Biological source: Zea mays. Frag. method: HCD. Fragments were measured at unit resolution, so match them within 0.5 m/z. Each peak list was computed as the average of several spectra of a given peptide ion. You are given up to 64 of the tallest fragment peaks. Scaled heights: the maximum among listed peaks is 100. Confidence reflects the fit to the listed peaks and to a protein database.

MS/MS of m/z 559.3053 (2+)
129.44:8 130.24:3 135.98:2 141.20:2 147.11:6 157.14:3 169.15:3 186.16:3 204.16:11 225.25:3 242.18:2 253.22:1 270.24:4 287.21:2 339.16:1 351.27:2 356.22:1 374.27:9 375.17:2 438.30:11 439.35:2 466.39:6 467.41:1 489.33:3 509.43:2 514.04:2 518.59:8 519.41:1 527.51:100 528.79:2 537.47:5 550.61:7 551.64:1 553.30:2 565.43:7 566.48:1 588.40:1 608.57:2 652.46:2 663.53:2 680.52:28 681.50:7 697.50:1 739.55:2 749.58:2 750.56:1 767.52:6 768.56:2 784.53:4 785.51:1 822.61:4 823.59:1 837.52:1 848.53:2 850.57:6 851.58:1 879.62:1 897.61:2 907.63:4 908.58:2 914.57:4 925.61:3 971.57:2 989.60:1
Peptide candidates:
1. RLPVVDSM[Oxidation]GK - 99%
Modified residues: oxidation on M8
Elemental formula: C47H84N14O15S
Calculated mass: 1116.5961 Da
Matched intensity: 36%
Explained peaks: 147.11: y1 | 204.16: y2 | 351.27: y3 | 438.30: y4 | 553.30: y5 | 848.53: y8 | 270.24: b2 | 466.39: b4 | 565.43: b5 | 680.52: b6 | 767.52: b7 | 914.57: b8 | 971.57: b9 | 186.16: y2-H2O | 749.58: b7-H2O | 242.18: a2 | 537.47: a5 | 739.55: a7 | 439.35: y4 13C | 467.41: b4 13C | 566.48: b5 13C | 681.50: b6 13C | 768.56: b7 13C